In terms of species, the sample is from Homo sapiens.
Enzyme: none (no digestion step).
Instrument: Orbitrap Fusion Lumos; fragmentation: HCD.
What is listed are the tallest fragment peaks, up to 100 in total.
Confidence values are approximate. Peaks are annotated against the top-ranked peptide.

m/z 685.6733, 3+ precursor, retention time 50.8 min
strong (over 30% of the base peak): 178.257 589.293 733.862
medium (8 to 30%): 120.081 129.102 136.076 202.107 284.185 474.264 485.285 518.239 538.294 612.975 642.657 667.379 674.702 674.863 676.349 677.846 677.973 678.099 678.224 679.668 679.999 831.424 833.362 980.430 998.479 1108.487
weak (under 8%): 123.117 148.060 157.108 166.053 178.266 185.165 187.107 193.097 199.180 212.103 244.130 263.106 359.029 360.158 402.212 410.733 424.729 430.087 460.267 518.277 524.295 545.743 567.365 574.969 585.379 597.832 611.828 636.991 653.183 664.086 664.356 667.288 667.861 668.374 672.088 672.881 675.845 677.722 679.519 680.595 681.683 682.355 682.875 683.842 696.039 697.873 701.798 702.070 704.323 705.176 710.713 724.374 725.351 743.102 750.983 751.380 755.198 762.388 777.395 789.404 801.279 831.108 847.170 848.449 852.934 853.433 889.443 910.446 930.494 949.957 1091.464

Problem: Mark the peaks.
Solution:
* 148.06 = y1
* 589.29 = y5
* 704.32 = y6
* 833.36 = y7
* 980.43 = y8
* 1108.49 = y9
* 949.96 = y16^2
* 848.45 = b7
* 424.73 = b7^2
* 474.26 = b8^2
* 538.29 = b9^2
* 611.83 = b10^2
* 676.35 = b11^2
* 733.86 = b12^2
* 1091.46 = y9-NH3
* 545.74 = y9-H2O^2
* 667.38 = b6-H2O
* 831.42 = b7-NH3
* 930.49 = b8-NH3
* 725.35 = b12-NH3^2
* 852.93 = b14-NH3^2
* 910.45 = b15-NH3^2
* 679.67 = parent-H2O^3
* 680.00 = parent-NH3^3
* 120.08 = imm. F
* 136.08 = imm. Y

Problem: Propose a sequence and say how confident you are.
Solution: RPRGFAYVQFEDVRDAE
Match confidence: very high
Alternative assignments: none close

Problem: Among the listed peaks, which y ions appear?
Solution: y1, y5, y6, y7, y8, y9 and y16.

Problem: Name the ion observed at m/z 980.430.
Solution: For m/z 980.430, the assignment is y8: the last 8 residues (FEDVRDAE), charge 1+.